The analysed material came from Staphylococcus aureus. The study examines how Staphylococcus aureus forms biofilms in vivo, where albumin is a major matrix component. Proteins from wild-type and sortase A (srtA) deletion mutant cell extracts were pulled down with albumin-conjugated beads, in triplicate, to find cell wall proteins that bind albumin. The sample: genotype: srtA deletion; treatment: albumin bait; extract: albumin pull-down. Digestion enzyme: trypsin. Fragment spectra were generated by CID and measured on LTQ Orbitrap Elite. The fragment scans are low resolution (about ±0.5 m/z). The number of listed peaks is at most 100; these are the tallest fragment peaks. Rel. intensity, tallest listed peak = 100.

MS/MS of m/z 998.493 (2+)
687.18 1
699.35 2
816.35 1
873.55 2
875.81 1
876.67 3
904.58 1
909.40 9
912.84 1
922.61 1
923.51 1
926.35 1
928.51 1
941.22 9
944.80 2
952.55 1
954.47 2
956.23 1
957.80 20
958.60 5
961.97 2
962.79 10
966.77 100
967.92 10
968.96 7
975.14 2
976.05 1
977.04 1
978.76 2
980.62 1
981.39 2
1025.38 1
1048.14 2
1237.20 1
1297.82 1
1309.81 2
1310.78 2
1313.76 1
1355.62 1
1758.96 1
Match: DRAVAGEGPTLIETM[Oxidation]TYR (fairly confident, 90%)
Mods: oxidation on M15 | Formula: C84H138N24O30S | Bonds covered: 3 of 17 | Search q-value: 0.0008 | Protein: Pyruvate dehydrogenase E1 component subunit alpha (pdhA, P60089) | Protein positions: 252-269 | Species: Staphylococcus aureus | Measured neutral mass: 1994.971 Da
Ions assigned: 699.35 -> b7 | 941.22 -> y17(2+) | 1309.81 -> b13 | 1310.78 -> b13+i